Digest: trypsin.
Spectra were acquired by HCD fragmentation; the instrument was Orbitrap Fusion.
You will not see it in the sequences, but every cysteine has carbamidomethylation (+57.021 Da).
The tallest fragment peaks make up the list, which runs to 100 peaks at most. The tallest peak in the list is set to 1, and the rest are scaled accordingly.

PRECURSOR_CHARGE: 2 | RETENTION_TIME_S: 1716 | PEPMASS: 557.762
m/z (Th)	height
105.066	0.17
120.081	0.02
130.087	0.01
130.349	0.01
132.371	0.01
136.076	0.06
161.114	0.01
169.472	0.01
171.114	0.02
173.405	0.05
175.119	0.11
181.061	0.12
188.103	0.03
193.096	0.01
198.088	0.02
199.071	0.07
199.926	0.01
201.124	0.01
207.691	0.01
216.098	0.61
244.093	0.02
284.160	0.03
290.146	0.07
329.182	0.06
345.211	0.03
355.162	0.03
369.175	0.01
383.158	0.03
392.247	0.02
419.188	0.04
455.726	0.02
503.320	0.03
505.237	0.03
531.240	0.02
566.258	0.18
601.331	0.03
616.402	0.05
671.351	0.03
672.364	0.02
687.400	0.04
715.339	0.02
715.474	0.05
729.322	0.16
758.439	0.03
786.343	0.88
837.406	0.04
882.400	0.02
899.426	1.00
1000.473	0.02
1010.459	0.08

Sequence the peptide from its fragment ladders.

The precursor at m/z 557.762 with charge 2+ has a neutral mass of 1113.509 Da.

y-ion series, C-terminus onward, starting at 19.018 (water plus a proton):
y1 175.119: +156.101 = R
y2 290.146: +115.027 = D
y3 419.188: +129.042 = E
y4 566.258: +147.070 = F
y5 729.322: +163.064 = Y
y6 786.343: +57.021 = G
y7 899.426: +113.083 = L/I
Last y ion to whole peptide (MH+): 215.09 = maybe N + T, or Q + S; order not shown

b series from the N-terminal end, starting value H+ (1.007):
b2 216.098: +215.091 = maybe N + T, or Q + S; order not shown
b3 329.182: +113.084 = L/I

From these steps alone: [215.091 Da]LGYFEDR. L is written for L/I.

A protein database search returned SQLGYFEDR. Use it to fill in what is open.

215.091 Da is SQ, whose residues add up to 215.091.
The peptide's calculated mass is 1113.509 Da.

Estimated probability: 0.99
Labelled peaks:
175.119 y1 +R
290.146 y2 +D
419.188 y3 +E
566.258 y4 +F
729.322 y5 +Y
786.343 y6 +G
899.426 y7 +L
216.098 b2 +SQ
329.182 b3 +L
882.400 y7-NH3
1010.459 y8-NH3
505.237 y8-H2O 2+
198.088 b2-H2O
199.071 b2-NH3
369.175 b4-NH3
188.103 a2
171.114 internal LG
120.081 imm F
136.076 imm Y